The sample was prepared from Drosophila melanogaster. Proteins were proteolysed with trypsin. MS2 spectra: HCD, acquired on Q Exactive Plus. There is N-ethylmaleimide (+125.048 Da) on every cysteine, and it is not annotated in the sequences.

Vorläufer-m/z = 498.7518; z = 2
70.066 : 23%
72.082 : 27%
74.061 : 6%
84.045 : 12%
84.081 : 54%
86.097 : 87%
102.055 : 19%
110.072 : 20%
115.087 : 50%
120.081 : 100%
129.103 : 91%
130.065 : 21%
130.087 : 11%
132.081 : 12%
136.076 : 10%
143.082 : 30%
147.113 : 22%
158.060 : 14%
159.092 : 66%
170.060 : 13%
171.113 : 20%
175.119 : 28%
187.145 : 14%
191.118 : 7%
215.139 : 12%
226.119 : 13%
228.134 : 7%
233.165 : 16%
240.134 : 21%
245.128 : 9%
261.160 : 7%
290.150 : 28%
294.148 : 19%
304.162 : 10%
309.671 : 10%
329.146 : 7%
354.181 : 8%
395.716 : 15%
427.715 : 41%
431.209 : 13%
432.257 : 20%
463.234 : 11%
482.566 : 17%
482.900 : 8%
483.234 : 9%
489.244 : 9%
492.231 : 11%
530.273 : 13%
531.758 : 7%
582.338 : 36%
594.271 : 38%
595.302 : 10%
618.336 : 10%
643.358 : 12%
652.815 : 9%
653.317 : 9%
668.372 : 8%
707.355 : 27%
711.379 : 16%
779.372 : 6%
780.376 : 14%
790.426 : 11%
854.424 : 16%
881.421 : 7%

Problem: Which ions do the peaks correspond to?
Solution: 84.081 = imm(K-17), 86.097 = imm(L/I), 110.072 = imm(H), 115.087 = a2, 120.081 = imm(F), 129.103 = y1-18, 130.087 = y1-17, 136.076 = imm(Y), 143.082 = b2, 147.113 = y1, 290.150 = b3, 294.148 = y2, 354.181 = y5^2, 395.716 = y6-64^2, 427.715 = y6^2, 431.209 = y3, 463.234 = y7^2, 530.273 = y4-64, 594.271 = y4, 643.358 = y5-64, 707.355 = y5, 790.426 = y6-64, 854.424 = y6

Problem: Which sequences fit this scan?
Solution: AAFLYHM[Oxidation]K
Match confidence: 99%